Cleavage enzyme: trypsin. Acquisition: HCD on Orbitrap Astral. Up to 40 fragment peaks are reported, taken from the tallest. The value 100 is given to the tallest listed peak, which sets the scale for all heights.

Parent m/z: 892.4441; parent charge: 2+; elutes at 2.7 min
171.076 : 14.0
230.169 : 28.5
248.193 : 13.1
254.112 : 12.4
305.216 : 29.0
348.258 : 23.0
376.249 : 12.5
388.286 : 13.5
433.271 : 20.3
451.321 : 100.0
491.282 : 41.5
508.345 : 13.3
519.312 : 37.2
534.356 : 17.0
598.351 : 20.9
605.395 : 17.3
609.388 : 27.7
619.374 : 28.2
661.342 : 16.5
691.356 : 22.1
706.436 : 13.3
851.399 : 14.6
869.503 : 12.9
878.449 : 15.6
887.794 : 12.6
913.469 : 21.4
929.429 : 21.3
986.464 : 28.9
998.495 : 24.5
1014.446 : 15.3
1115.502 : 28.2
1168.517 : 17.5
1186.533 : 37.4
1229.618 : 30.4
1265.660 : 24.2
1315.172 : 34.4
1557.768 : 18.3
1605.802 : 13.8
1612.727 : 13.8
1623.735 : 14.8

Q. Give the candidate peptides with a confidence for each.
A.
* [TMTpro]-ADAEC[Carbamidomethyl]YTAM[Oxidation]K[TMTpro]	99%

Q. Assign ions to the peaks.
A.
451.321	y1
598.351	y2
376.249	b1
491.282	b2
691.356	b4
851.399	b5
1014.446	b6
1115.502	b7
1186.533	b8
534.356	y2-CH4SO
605.395	y3-CH4SO
706.436	y4-CH4SO
869.503	y5-CH4SO
1229.618	y8-CH4SO
1168.517	b8-H2O
348.258	a1
305.216	whole tag

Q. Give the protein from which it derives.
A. Erlin-2 (ERLIN2, O94905), residues 258 to 267.

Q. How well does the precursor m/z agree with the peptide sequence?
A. Against the calculated m/z of 892.4462, the error is -2.3 ppm.